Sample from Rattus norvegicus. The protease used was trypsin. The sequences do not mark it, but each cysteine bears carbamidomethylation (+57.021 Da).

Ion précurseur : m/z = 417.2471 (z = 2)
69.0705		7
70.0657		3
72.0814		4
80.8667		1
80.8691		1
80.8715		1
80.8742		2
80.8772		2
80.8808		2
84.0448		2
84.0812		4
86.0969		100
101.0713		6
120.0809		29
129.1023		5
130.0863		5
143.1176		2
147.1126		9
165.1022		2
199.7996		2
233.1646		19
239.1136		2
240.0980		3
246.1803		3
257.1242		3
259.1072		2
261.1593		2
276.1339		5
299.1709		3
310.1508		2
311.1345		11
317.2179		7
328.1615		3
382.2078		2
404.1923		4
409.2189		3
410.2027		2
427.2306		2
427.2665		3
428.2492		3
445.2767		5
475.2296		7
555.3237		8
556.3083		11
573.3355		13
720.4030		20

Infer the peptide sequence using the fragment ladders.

The precursor has m/z 417.2471 and charge 2+, which gives a neutral mass of 832.480 Da.

y series, read from the C-terminus, starting from water plus a proton (19.018):
y1 147.1126: +128.0948 = K
y2 246.1803: +99.0677 = V
y3 317.2179: +71.0376 = A
y4 445.2767: +128.0588 = Q
y5 573.3355: +128.0588 = Q
y6 720.4030: +147.0675 = F
Intact peptide (MH+) less the final y ion: 113.08 = L/I

Matched peptide: IFQQAVK. Calculated mass: 832.481 Da. Note that the steps do not separate L from I.

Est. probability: 99%
Fragment matches: y1 = 147.11, y2 = 246.18, y3 = 317.22, y4 = 445.28, y5 = 573.34, y6 = 720.40, b2 = 261.16, y1-H2O = 129.10, y1-NH3 = 130.09, y4-H2O = 427.27, y4-NH3 = 428.25, y5-NH3 = 556.31, a2 = 233.16, int QQ = 257.12, int FQ = 276.13, int QAV = 299.17, int QQA = 328.16, int FQQ = 404.19, int QQAV = 427.23, int FQQA = 475.23, Imm-V = 72.08, Imm-Q-NH3 = 84.04, Imm-K-NH3 = 84.08, Imm-L/I = 86.10, Imm-Q = 101.07, Imm-F = 120.08